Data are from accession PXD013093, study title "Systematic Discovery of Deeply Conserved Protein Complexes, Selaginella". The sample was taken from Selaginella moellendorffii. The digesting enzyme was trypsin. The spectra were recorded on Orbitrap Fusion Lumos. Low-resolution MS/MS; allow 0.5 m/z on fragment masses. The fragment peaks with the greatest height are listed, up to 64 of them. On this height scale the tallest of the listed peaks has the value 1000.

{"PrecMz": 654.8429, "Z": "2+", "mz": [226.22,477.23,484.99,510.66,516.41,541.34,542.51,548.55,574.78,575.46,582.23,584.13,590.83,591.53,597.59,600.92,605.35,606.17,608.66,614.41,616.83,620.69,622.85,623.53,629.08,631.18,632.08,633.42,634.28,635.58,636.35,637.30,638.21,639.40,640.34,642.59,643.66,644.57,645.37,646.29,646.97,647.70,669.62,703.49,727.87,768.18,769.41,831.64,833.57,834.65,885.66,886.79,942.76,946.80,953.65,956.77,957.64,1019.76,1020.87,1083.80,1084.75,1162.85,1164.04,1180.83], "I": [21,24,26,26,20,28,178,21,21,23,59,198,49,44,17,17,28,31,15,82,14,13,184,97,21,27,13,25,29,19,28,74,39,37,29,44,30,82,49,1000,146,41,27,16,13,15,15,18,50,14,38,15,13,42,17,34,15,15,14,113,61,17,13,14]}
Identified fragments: [(833.57, "y7"), (946.80, "y8 +L"), (1083.80, "y9 +H"), (542.51, "y9++"), (226.22, "b2 +KP"), (644.57, "y5-NH3"), (646.29, "precursor-H2O++"), (834.65, "y7 M+1"), (1084.75, "y9 M+1")]
Hits:
#1 KPHLTAFM(+15.99)GYK (fairly high)
Modifications: oxidation on M8
Formula: C61H93N15O15S
Precursor mass error: +1.2 ppm
Backbone bonds with an ion: 3 of 10
Stretches of unproven order: K1-P2, T5-K11